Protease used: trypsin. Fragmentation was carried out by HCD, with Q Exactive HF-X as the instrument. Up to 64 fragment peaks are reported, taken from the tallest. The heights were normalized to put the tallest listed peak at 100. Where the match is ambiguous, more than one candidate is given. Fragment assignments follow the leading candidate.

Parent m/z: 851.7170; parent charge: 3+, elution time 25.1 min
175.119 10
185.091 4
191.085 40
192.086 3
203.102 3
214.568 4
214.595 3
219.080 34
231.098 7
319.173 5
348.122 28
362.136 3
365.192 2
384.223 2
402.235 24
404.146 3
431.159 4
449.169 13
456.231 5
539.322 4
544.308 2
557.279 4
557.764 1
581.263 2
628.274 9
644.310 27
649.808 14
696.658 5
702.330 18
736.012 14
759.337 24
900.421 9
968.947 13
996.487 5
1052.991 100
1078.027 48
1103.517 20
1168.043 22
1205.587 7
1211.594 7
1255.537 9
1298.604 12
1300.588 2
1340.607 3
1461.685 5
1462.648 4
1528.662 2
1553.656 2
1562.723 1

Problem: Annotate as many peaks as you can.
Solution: 175.119 is y1+ +R, 319.173 is y3+ +SG, 456.231 is y4+ +H, 557.279 is y5+ +T, 644.310 is y6+ +S, 759.337 is y7+ +D, 557.764 is y10++ +NQL, 1298.604 is y12+ +PS, 649.808 is y12++, 900.421 is y16++, 968.947 is y17++ +H, 1052.991 is y19++ +PA, 1103.517 is y20++ +T, 736.012 is y20+++, 1168.043 is y21++ +E, 219.080 is b2+ +SM, 348.122 is b3+ +E, 449.169 is b4+ +T, 1255.537 is b11+, 628.274 is b11++, 1553.656 is b14+ +PSN, 431.159 is b4-H2O+, 191.085 is a2+, 185.091 is int PS, 203.102 is int ET-CO, 231.098 is int ET, 362.136 is int MET, 192.086 is a2+ iso1

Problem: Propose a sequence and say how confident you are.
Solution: SMETPAHDRTEPSNQLDSTHSGR
Confidence in the match: 0.99